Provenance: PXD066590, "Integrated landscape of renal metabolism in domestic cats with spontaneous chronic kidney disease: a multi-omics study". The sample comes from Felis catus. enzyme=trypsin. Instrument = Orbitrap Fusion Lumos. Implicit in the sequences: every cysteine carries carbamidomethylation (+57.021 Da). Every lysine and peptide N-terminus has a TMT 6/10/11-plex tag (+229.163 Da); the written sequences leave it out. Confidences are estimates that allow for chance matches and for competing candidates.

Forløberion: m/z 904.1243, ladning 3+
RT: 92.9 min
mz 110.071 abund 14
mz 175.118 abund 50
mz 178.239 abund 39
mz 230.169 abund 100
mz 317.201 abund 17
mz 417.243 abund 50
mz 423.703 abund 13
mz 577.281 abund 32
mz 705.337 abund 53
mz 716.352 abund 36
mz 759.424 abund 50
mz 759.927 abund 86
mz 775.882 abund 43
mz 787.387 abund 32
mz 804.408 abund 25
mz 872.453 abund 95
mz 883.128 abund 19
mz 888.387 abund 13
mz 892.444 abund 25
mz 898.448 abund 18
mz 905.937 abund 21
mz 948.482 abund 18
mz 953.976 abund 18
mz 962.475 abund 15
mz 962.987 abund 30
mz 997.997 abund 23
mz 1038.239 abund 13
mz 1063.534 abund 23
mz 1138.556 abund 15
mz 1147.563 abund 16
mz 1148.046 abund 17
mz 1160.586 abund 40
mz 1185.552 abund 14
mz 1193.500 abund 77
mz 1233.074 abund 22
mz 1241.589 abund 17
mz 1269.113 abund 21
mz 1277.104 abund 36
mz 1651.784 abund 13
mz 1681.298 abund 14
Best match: SMEQVCGGDKPYIAPSDLER [very high]
PTMs: only the fixed ones
Chemical formula: C110[13C]8H190N28[15N]2O38S2
Error: +0.1 ppm
Explained intensity: 66%
Protein's organism: Felis catus
Residues whose order the peaks leave open: M2-E3, C6-D9, P15-D17, L18-E19
Interpreted peaks: y1+ = 175.118; tag ion = 230.169; b1+ = 317.201; y3+ = 417.243; b3+ = 577.281; b4+ = 705.337; y6+ = 716.352; y11++ = 759.424; y11++ M+1 = 759.927; b10++ = 775.882; y7+ = 787.387; b5+ = 804.408; precursor-NH3+++ = 898.448; b12++ = 905.937; y15++ = 953.976; b13++ = 962.475; b14++ = 997.997; y9+ = 1063.534; b17-H2O++ = 1138.556; b17++ = 1147.563; y10+ = 1160.586; b9+ = 1193.500